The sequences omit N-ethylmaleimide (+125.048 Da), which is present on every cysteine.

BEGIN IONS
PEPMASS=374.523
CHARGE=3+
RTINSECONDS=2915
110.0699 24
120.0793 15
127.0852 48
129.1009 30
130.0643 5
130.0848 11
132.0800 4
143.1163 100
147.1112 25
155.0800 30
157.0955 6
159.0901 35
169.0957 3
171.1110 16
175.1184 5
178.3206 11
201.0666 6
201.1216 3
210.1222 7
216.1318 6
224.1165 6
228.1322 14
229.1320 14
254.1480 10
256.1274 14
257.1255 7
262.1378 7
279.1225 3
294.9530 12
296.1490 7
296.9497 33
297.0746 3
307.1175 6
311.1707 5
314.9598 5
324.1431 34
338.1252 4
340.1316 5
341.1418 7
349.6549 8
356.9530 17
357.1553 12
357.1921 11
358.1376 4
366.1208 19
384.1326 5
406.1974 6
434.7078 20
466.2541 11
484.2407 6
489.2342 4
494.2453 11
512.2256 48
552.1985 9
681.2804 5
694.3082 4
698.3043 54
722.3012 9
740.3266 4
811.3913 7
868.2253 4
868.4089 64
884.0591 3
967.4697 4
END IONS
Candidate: T[Dehydrated]AVGIWHCK
Confidence in the match: 90%
Modified residues: dehydration on T1
Molecular formula: C52H76N14O12S
Monoisotopic mass: 1120.5488 Da
Explained intensity: 74%
Protein match: 60S ribosomal protein L37a (FGENESH: predicted gene_2.640, A0A061BBT3)
Residues: 50-58
Species: Rhodotorula toruloides
What each peak is: 147.11 -> y1+ | 512.23 -> y3+ | 698.30 -> y4+ | 349.65 -> y4++ | 811.39 -> y5+ | 406.20 -> y5++ | 868.41 -> y6+ | 434.71 -> y6++ | 967.47 -> y7+ | 484.24 -> y7++ | 155.08 -> b2+ | 254.15 -> b3+ | 311.17 -> b4+ | 129.10 -> y1-H2O+ | 130.08 -> y1-NH3+ | 357.16 -> y2-H2O+ | 358.14 -> y2-NH3+ | 681.28 -> y4-NH3+ | 341.14 -> y4-NH3++ | 127.09 -> a2+ | 143.12 -> AV-CO internal | 157.10 -> VG internal | 171.11 -> AV internal | 228.13 -> AVG internal | 296.15 -> WH-CO internal | 324.14 -> WH internal | 338.13 -> HC-CO internal | 357.19 -> GIW internal | 366.12 -> HC internal | 494.25 -> GIWH internal | 552.20 -> WHC internal | 110.07 -> H immonium | 159.09 -> W immonium

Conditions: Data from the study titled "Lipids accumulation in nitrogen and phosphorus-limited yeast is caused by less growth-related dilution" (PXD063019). Species in the dataset: Yarrowia lipolytica and Rhodotorula toruloides. Recorded for this sample: strain: IFO0880; material: cells; method: label-free data-dependent acquisition, Orbitrap Fusion Lumos. Digestion was done with trypsin. Precursors were fragmented using HCD.